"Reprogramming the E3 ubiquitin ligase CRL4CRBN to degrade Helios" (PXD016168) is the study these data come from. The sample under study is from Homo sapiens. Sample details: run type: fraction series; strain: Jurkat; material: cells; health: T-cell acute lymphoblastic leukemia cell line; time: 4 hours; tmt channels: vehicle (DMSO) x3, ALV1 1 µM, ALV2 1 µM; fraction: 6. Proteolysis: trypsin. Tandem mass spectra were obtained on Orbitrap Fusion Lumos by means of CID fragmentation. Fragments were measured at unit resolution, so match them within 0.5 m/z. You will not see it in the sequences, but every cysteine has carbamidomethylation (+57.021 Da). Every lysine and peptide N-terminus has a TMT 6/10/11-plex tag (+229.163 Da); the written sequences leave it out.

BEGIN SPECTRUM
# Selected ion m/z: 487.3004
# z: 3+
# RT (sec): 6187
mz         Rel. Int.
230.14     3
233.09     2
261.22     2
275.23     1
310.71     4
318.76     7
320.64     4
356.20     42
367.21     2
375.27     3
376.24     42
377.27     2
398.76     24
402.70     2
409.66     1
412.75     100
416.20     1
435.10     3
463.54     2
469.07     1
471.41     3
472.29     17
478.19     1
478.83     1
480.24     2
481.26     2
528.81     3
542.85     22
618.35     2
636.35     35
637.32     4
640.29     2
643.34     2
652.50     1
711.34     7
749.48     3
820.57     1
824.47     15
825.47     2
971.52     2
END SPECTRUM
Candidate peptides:
1. HICALFLK (confidence 0.99)
Mods: only the fixed ones | Precursor mass error: +0.5 ppm | Matched intensity: 84% | Bonds covered: 7 of 7 | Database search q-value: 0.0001 | Source protein: DNA helicase B (HELB, Q8NG08) | Species: Homo sapiens | Precursor neutral mass: 1458.879 Da
Peaks accounted for: y1+ +K = 376.24; y3+ +FL = 636.35; y3++ = 318.76; y4+ +L = 749.48; y4++ = 375.27; y5+ +A = 820.57; b1+ +H = 367.21; b2+ +I = 480.24; b3+ +C = 640.29; b3++ = 320.64; b4+ +A = 711.34; b4++ = 356.20; b5+ +L = 824.47; b5++ = 412.75; b6+ +F = 971.52; b7++ +L = 542.85; y2-H2O+ = 471.41; y2-NH3+ = 472.29; y1+ isotope = 377.27; y3+ isotope = 637.32; b5+ isotope = 825.47